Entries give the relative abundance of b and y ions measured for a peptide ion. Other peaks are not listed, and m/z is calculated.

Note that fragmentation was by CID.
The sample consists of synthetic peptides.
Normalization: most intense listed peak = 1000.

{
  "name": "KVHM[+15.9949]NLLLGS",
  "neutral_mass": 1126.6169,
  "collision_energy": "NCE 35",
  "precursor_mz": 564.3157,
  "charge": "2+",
  "peakList": {"163.071": [2, "y2+"], "228.171": [7, "b2+"], "276.155": [39, "y3+"], "313.658": [1, "b5++"], "365.230": [26, "b3+"], "370.200": [16, "b6++"], "389.239": [15, "y4+"], "426.742": [227, "b7++"], "483.284": [1000, "b8++"], "500.268": [5, "y9++"], "502.324": [11, "y5+"], "511.794": [456, "b9++"], "512.265": [456, "b4+"], "616.366": [6, "y6+"], "626.308": [10, "b5+"], "739.392": [42, "b6+"], "763.402": [16, "y7+"], "852.476": [204, "b7+"], "900.461": [16, "y8+"], "965.560": [33, "b8+"], "999.529": [3, "y9+"], "1022.582": [2, "b9+"]}
}

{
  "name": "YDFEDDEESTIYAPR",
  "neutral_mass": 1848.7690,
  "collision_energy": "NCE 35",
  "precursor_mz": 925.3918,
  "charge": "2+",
  "peakList": {"272.172": [159, "y2+"], "279.098": [19, "b2+"], "343.209": [489, "y3+"], "404.222": [1, "y7++"], "426.166": [47, "b3+"], "468.743": [2, "y8++"], "506.272": [1000, "y4+"], "533.264": [2, "y9++"], "555.209": [73, "b4+"], "619.356": [415, "y5+"], "648.291": [4, "y11++"], "670.235": [98, "b5+"], "712.812": [8, "y12++"], "720.404": [264, "y6+"], "785.262": [104, "b6+"], "786.347": [181, "y13++"], "807.436": [561, "y7+"], "914.305": [86, "b7+"], "936.479": [336, "y8+"], "1043.348": [231, "b8+"], "1065.521": [209, "y9+"], "1130.380": [99, "b9+"], "1180.548": [261, "y10+"], "1231.427": [115, "b10+"], "1295.575": [398, "y11+"], "1344.511": [279, "b11+"], "1424.618": [143, "y12+"], "1507.575": [349, "b12+"], "1571.686": [36, "y13+"], "1578.612": [287, "b13+"], "1675.665": [9, "b14+"], "1686.713": [5, "y14+"]}
}

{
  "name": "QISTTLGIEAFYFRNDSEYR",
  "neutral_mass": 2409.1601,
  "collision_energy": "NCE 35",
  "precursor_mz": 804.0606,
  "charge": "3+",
  "peakList": {"234.116": [1, "y3++"], "242.150": [6, "b2+"], "329.182": [4, "b3+"], "335.146": [1, "y5++"], "338.182": [92, "y2+"], "392.167": [2, "y6++"], "430.230": [4, "b4+"], "467.225": [3, "y3+"], "470.218": [12, "y7++"], "531.277": [5, "b5+"], "543.752": [23, "y8++"], "554.257": [74, "y4+"], "625.283": [39, "y9++"], "644.361": [9, "b6+"], "669.284": [10, "y5+"], "698.818": [31, "y10++"], "701.383": [9, "b7+"], "734.336": [99, "y11++"], "783.327": [28, "y6+"], "798.857": [14, "y12++"], "814.428": [6, "b14++"], "814.467": [6, "b8+"], "855.400": [98, "y13++"], "871.449": [5, "b15++"], "883.910": [899, "y14++"], "928.963": [5, "b16++"], "939.428": [3, "y7+"], "940.452": [334, "y15++"], "943.509": [5, "b9+"], "972.479": [5, "b17++"], "990.976": [240, "y16++"], "1014.547": [13, "b10+"], "1037.000": [7, "b18++"], "1041.500": [120, "y17++"], "1085.016": [1000, "y18++"], "1118.531": [4, "b19++"], "1141.558": [16, "y19++"], "1161.615": [4, "b11+"], "1249.560": [2, "y9+"], "1324.678": [1, "b12+"], "1396.628": [2, "y10+"], "1467.665": [1, "y11+"], "1709.792": [1, "y13+"]}
}

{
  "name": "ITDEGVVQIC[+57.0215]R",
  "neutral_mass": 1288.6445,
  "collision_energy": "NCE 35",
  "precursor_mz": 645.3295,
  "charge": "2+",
  "peakList": {"215.139": [45, "b2+"], "330.166": [47, "b3+"], "335.150": [250, "y2+"], "338.184": [3, "y5++"], "416.229": [3, "y7++"], "448.234": [297, "y3+"], "459.209": [111, "b4+"], "480.750": [30, "y8++"], "516.230": [44, "b5+"], "576.292": [676, "y4+"], "588.788": [72, "y10++"], "615.298": [351, "b6+"], "675.361": [1000, "y5+"], "714.367": [252, "b7+"], "774.429": [135, "y6+"], "831.451": [395, "y7+"], "842.425": [153, "b8+"], "955.509": [159, "b9+"], "960.493": [112, "y8+"], "1075.520": [290, "y9+"], "1115.540": [68, "b10+"], "1176.568": [37, "y10+"]}
}

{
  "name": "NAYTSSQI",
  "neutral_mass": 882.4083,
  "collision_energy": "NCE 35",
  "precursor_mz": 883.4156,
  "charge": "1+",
  "peakList": {"260.160": [10, "y2+"], "347.193": [22, "y3+"], "349.151": [127, "b3+"], "434.225": [65, "y4+"], "450.198": [214, "b4+"], "535.272": [381, "y5+"], "537.230": [145, "b5+"], "624.262": [243, "b6+"], "698.336": [612, "y6+"], "752.321": [1000, "b7+"], "769.373": [42, "y7+"]}
}